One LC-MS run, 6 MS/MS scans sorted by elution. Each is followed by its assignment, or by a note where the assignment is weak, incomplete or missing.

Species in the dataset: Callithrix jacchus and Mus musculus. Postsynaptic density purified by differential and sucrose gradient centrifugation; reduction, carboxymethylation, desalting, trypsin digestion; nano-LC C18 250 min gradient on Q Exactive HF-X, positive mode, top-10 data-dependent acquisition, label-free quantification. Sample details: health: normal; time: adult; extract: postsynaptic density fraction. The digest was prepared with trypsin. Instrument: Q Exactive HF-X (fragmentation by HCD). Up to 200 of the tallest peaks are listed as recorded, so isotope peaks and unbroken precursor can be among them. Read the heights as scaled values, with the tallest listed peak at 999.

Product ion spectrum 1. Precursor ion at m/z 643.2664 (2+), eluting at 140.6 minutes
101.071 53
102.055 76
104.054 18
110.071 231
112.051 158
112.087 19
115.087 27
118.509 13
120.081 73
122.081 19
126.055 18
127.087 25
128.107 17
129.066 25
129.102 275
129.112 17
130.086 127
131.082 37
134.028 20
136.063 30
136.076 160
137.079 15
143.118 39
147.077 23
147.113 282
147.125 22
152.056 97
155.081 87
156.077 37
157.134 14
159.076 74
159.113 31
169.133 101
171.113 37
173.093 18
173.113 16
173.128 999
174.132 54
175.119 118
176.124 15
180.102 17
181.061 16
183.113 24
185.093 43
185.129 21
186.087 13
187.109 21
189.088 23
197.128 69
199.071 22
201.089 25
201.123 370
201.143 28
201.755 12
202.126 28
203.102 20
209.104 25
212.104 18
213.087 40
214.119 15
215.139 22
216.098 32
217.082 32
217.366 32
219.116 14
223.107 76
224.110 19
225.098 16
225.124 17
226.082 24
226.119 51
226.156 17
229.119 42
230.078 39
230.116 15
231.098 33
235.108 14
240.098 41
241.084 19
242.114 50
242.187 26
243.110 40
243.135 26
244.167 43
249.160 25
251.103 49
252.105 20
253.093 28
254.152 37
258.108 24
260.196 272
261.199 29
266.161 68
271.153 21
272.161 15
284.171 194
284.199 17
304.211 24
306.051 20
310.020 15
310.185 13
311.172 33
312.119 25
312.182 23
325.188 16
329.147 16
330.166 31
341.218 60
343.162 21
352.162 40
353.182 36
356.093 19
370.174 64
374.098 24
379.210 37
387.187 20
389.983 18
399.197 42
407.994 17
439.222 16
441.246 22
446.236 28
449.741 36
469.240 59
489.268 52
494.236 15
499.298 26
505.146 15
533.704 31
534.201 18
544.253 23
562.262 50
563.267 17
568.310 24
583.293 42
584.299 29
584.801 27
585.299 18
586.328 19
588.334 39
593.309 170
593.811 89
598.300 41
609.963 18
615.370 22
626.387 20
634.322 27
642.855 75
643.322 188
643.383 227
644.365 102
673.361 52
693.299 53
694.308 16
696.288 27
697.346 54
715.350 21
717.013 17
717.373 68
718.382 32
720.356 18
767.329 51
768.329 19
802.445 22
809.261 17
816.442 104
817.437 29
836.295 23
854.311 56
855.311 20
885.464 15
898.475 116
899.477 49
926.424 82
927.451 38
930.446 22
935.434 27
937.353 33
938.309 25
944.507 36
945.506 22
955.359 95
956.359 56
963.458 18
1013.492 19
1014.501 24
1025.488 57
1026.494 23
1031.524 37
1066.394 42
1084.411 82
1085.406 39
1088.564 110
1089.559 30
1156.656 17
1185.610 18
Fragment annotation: {"147.113": "y1", "284.171": "y2", "399.197": "y3", "562.262": "y4", "693.299": "y5", "854.311": "y6", "955.359": "y7", "1084.411": "y8", "201.123": "b2", "330.166": "b3", "129.102": "y1-H2O", "130.086": "y1-NH3", "266.161": "y2-H2O", "544.253": "y4-H2O", "836.295": "y6-H2O", "937.353": "y7-H2O", "1066.394": "y8-H2O", "533.704": "y8-H2O++", "183.113": "b2-H2O", "173.128": "a2", "102.055": "immonium E", "104.054": "immonium M", "110.071": "immonium H", "136.076": "immonium Y", "137.079": "immonium Y 13C", "174.132": "a2 13C", "202.126": "b2 13C", "534.201": "y8-H2O++ 13C", "563.267": "y4 13C", "694.308": "y5 13C", "855.311": "y6 13C", "956.359": "y7 13C", "1085.406": "y8 13C"}
Sequence: SLETC[Carboxymethyl]MYDHK via the M+1 peak
Confidence in the match: 0.99
Calculated monoisotopic mass: 1283.5162 Da
Measured neutral mass: 1284.518 Da (M+1 peak)
Order taken from the database: S1-L2

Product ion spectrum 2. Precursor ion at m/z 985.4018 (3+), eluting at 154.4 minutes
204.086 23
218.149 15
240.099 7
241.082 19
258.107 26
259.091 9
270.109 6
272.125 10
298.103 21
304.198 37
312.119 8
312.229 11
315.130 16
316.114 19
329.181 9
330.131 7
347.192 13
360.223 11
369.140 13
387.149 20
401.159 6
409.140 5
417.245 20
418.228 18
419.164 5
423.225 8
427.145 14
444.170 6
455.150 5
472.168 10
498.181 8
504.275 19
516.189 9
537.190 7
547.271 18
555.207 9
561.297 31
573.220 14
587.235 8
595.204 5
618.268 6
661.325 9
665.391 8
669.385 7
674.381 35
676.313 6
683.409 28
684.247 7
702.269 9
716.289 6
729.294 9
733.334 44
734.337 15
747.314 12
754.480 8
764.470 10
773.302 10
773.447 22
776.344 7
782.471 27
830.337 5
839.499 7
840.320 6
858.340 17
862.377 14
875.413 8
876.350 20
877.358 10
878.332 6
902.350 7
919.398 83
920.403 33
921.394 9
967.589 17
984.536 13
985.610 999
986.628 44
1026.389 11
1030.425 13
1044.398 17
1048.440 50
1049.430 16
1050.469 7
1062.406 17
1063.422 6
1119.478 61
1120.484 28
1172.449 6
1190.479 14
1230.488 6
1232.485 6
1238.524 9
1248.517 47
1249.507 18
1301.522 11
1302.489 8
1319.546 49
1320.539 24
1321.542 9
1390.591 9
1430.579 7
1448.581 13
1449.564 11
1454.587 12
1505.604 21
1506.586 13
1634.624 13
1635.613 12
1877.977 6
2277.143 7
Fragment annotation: {"218.149": "y2", "347.192": "y3", "418.228": "y4", "547.271": "y5", "676.313": "y6", "733.334": "y7", "862.377": "y8", "919.398": "y9", "1048.440": "y10", "1119.478": "y11", "1248.517": "y12", "618.268": "b6", "747.314": "b7", "876.350": "b8", "1190.479": "b11", "1634.624": "b15", "329.181": "y3-H2O", "1030.425": "y10-H2O", "716.289": "y14-NH3++", "472.168": "b5-H2O", "858.340": "b8-H2O", "587.235": "b11-NH3++", "1302.489": "b12-NH3", "240.099": "int. EQ-H2O", "241.082": "int. EE-H2O", "258.107": "int. EQ", "259.091": "int. EE", "272.125": "int. AEA", "298.103": "int. EEG-H2O", "312.119": "int. EAE-H2O", "315.130": "int. GEQ", "316.114": "int. EEG", "330.131": "int. EAE", "369.140": "int. EQE-H2O", "387.149": "int. EQE", "444.170": "int. EGEQ", "516.189": "int. EQEE", "734.337": "y7 13C", "877.358": "b8 13C", "920.403": "y9 13C", "1120.484": "y11 13C", "1635.613": "b15 13C"}
Sequence: EGSSEKEEGEQEEGEAEAEGEGEEAEAK via the M+1 peak
Confidence in the match: 0.99
Calculated monoisotopic mass: 2952.1752 Da
Measured neutral mass: 2953.184 Da (M+1 peak)
Order taken from the database: E1-K6, G9-Q11, E12-E15, A27-K28

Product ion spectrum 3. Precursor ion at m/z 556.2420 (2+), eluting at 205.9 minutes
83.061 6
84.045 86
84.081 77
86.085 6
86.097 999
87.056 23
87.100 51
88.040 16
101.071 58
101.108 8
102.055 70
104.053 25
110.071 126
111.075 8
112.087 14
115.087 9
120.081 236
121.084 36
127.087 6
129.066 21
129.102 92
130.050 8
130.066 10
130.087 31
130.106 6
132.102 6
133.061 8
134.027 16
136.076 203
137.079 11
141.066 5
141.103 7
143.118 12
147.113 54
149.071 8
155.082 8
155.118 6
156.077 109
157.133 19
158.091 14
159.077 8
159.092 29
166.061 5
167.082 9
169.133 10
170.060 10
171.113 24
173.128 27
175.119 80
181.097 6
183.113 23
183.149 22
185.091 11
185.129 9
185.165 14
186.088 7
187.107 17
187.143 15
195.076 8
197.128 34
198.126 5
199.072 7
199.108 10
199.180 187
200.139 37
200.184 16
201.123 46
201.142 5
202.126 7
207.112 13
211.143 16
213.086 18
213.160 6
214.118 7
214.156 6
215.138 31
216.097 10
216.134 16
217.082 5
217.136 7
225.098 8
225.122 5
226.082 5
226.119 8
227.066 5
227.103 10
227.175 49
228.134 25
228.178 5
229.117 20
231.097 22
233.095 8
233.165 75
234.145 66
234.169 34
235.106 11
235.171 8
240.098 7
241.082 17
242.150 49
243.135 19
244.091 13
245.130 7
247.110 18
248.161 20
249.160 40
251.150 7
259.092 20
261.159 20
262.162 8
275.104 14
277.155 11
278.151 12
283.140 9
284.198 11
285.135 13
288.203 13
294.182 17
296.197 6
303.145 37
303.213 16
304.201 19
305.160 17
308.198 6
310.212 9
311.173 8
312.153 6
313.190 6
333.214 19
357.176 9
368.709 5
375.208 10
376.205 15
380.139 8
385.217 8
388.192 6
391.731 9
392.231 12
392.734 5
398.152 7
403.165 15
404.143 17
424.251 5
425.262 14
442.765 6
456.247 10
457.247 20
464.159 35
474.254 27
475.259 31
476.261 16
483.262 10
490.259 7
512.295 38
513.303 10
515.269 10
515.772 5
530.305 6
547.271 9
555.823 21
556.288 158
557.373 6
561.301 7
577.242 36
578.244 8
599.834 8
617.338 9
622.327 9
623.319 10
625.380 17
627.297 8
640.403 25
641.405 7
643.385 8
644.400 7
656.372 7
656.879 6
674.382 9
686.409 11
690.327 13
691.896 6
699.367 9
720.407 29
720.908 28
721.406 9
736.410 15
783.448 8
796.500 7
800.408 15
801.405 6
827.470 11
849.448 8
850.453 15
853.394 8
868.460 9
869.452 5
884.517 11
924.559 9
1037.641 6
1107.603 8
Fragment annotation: {"156.077": "y1", "303.145": "y2", "464.159": "y3", "577.242": "y4", "690.327": "y5", "853.394": "y6", "259.092": "b2", "285.135": "y2-H2O", "241.082": "b2-H2O", "404.143": "b3-H2O", "102.055": "a1", "231.097": "a2", "199.180": "int. LL-CO", "227.175": "int. LL", "247.110": "int. LC[Carboxymethyl]-CO", "249.160": "int. YL-CO", "275.104": "int. LC[Carboxymethyl]", "277.155": "int. YL", "388.192": "int. LLC[Carboxymethyl]", "84.045": "immonium E-H2O", "86.097": "immonium L/I", "110.071": "immonium H", "120.081": "immonium F", "136.076": "immonium Y", "87.100": "immonium L/I 13C", "111.075": "immonium H 13C", "121.084": "immonium F 13C", "137.079": "immonium Y 13C", "200.184": "int. LL-CO 13C", "228.178": "int. LL 13C", "578.244": "y4 13C"}
Sequence: EEYLLC[Carboxymethyl]FH
Confidence in the match: 0.80
Measured neutral mass: 1110.469 Da

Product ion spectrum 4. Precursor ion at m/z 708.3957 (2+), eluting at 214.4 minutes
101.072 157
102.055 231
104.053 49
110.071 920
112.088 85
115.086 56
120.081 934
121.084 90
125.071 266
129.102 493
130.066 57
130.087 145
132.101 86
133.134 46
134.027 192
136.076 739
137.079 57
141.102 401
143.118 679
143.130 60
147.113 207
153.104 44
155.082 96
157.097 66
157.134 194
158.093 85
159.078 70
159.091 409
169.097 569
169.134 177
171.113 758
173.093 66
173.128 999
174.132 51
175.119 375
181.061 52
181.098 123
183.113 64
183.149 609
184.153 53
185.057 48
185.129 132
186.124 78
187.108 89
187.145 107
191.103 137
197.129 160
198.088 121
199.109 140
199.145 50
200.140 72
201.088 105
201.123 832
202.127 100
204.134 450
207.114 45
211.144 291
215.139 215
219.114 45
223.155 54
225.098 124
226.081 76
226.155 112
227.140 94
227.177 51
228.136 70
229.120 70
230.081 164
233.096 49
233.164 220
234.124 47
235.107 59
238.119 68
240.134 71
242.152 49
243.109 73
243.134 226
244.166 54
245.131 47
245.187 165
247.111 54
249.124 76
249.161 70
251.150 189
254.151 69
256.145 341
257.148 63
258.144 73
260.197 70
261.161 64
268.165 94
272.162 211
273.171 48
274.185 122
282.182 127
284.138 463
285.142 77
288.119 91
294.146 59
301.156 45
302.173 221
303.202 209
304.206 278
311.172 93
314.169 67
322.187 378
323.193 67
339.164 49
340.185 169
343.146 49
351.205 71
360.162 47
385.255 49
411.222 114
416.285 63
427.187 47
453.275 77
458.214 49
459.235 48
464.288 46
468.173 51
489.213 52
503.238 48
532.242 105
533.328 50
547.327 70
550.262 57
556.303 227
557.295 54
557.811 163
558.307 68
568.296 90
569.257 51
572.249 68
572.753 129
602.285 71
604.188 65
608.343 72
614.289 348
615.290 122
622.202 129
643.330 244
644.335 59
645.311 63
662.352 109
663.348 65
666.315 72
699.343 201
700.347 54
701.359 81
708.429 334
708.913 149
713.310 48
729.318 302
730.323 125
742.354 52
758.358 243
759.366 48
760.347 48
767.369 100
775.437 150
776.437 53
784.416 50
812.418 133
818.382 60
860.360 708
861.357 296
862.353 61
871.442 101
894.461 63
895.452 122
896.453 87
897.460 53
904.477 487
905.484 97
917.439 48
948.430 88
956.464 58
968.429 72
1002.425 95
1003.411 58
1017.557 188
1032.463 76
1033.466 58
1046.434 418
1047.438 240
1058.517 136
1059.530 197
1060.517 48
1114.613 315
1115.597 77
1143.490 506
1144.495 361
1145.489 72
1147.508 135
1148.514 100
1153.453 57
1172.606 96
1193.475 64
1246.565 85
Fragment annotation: {"147.113": "y1", "204.134": "y2", "303.202": "y3", "416.285": "y4", "547.327": "y5", "662.352": "y6", "775.437": "y7", "904.477": "y8", "1017.557": "y9", "1114.613": "y10", "557.811": "y10++", "201.123": "b2", "302.173": "b3", "129.102": "y1-H2O", "130.087": "y1-NH3", "186.124": "y2-H2O", "187.108": "y2-NH3", "183.113": "b2-H2O", "173.128": "a2", "102.055": "immonium E", "104.053": "immonium M", "174.132": "a2 13C", "202.127": "b2 13C", "558.307": "y10++ 13C", "776.437": "y7 13C", "905.484": "y8 13C"}
Sequence: SITPIEIDMIVGK
Confidence in the match: 0.99
Calculated monoisotopic mass: 1414.7742 Da
Measured neutral mass: 1414.777 Da
Order taken from the database: S1-I2

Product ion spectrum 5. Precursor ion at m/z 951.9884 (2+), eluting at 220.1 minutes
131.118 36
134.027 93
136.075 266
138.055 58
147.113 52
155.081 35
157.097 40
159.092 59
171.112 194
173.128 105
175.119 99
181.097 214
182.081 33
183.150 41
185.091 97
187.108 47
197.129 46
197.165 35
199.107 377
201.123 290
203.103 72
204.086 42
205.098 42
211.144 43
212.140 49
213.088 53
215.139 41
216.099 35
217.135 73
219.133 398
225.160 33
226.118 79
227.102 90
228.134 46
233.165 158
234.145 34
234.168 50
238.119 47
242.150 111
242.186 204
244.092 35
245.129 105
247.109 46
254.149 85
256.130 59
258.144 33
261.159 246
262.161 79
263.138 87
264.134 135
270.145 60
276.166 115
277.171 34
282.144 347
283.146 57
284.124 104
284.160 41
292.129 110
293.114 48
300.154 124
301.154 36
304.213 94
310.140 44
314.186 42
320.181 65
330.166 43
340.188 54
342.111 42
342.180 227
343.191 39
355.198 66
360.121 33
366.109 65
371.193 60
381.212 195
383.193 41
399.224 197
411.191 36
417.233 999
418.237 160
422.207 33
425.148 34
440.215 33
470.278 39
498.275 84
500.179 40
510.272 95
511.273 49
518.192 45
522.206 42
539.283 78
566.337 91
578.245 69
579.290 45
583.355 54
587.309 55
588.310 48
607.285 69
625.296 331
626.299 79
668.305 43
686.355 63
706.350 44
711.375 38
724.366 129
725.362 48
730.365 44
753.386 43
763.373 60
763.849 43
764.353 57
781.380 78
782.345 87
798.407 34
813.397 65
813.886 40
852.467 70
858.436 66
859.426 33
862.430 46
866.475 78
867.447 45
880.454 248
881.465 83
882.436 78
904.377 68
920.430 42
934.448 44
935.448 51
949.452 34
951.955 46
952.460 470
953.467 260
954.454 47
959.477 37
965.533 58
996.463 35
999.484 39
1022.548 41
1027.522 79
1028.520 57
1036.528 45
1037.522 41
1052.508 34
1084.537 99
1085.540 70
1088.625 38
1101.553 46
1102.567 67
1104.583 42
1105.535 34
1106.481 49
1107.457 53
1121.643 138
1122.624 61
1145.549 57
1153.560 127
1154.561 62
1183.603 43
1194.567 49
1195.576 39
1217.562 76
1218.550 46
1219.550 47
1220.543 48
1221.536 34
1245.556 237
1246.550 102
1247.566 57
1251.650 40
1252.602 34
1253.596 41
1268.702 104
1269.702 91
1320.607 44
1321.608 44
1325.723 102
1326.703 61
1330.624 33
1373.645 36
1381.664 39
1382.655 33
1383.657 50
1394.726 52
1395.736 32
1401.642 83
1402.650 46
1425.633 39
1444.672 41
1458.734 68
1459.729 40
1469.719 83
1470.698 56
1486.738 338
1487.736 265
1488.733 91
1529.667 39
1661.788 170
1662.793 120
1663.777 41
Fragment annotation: {"219.133": "y2", "320.181": "y3", "417.233": "y4", "578.245": "y5", "782.345": "y7", "1320.607": "y13", "1661.788": "y16", "242.186": "b2", "583.355": "b5", "866.475": "b8", "1121.643": "b11", "1268.702": "b12", "1325.723": "b13", "1486.738": "b14", "201.123": "y2-H2O", "399.224": "y4-H2O", "225.160": "b2-NH3", "566.337": "b5-NH3", "1469.719": "b14-NH3", "1458.734": "a14", "282.144": "int. PTT-H2O", "284.124": "int. PAD", "300.154": "int. PTT", "342.111": "int. C[Carboxymethyl]PT-H2O", "342.180": "int. PPF", "360.121": "int. C[Carboxymethyl]PT", "366.109": "int. FGC[Carboxymethyl]", "371.193": "int. DVGV", "383.193": "int. PADV", "440.215": "int. PADVG", "470.278": "int. KPPF", "510.272": "int. PPFPA", "539.283": "int. PADVGV", "625.296": "int. PPFPAD", "283.146": "int. PTT-H2O 13C", "301.154": "int. PTT 13C", "418.237": "y4 13C", "511.273": "int. PPFPA 13C", "626.299": "int. PPFPAD 13C", "1269.702": "b12 13C", "1321.608": "y13 13C", "1459.729": "a14 13C", "1487.736": "b14 13C", "1488.733": "b14 13C2", "1662.793": "y16 13C"}
Sequence: LKPPFPADVGVFGC[Carboxymethyl]PTTV
Confidence in the match: 0.99
Calculated monoisotopic mass: 1901.9597 Da
Measured neutral mass: 1901.962 Da
Order taken from the database: L1-K2, P3-F5, P6-D8, V9-V11, T17-V18

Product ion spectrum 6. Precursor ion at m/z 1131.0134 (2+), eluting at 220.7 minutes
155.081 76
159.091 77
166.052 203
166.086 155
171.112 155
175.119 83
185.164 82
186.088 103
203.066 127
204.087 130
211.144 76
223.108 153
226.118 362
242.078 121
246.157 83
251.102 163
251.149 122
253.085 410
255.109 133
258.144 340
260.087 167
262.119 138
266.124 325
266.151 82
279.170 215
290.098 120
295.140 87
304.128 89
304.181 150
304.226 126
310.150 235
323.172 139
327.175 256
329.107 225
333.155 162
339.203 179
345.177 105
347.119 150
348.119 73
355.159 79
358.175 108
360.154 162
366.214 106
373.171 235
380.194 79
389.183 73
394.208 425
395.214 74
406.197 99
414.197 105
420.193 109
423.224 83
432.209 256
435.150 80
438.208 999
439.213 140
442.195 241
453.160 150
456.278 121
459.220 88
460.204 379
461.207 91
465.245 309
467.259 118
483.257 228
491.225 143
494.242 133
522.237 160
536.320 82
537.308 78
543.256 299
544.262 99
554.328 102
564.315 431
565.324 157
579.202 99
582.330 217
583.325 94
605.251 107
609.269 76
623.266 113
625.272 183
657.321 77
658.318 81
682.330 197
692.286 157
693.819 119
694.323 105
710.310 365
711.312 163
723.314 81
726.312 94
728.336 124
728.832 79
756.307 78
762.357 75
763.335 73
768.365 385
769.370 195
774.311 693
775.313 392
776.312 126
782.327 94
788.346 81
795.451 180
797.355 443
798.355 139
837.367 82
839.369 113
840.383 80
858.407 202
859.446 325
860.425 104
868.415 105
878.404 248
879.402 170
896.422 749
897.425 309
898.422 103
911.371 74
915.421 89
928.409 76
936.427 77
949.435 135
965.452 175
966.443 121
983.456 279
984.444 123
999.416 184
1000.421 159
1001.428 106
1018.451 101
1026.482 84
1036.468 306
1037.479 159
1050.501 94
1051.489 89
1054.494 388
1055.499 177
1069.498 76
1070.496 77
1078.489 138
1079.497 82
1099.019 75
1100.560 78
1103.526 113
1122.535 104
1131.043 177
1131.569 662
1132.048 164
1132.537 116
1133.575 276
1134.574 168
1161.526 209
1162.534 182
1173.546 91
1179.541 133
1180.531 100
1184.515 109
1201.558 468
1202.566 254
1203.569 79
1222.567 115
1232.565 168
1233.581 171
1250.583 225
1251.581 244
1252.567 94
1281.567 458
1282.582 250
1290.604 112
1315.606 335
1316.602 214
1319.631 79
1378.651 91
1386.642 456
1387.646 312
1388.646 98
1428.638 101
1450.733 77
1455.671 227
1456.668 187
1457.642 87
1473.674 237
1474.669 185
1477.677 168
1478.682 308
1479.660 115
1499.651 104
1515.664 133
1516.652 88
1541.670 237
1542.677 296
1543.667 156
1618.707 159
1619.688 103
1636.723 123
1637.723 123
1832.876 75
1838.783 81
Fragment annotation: {"166.086": "y1", "279.170": "y2", "423.224": "y4", "788.346": "y7", "310.150": "b3", "438.208": "b4", "682.330": "b6", "797.355": "b7", "896.422": "b8", "983.456": "b9", "1054.494": "b10", "1201.558": "b11", "1315.606": "b12", "1386.642": "b13", "693.819": "b13++", "1473.674": "b14", "1636.723": "b15", "1838.783": "b17", "928.409": "y9-H2O", "155.081": "b2-H2O", "420.193": "b4-H2O", "965.452": "b9-H2O", "1455.671": "b14-H2O", "728.336": "b14-H2O++", "242.078": "int. DSG-H2O", "258.144": "int. VSA", "260.087": "int. DSG", "290.098": "int. SDS", "333.155": "int. AFN", "347.119": "int. SDSG", "360.154": "int. PFD", "373.171": "int. DVSA", "453.160": "int. SYSD", "459.220": "int. PFDV", "439.213": "b4 13C", "694.323": "b13++ 13C", "728.832": "b14-H2O++ 13C", "798.355": "b7 13C", "897.425": "b8 13C", "898.422": "b8 13C2", "1055.499": "b10 13C", "1202.566": "b11 13C", "1203.569": "b11 13C2", "1316.602": "b12 13C", "1387.646": "b13 13C", "1388.646": "b13 13C2", "1456.668": "b14-H2O 13C", "1474.669": "b14 13C", "1637.723": "b15 13C"}
Sequence: ATHQPFDVSAFNASYSDSGLF
Confidence in the match: 0.99
Calculated monoisotopic mass: 2260.0073 Da
Measured neutral mass: 2260.012 Da
Order taken from the database: A1-H3, P5-F6, S16-D17, S18-G19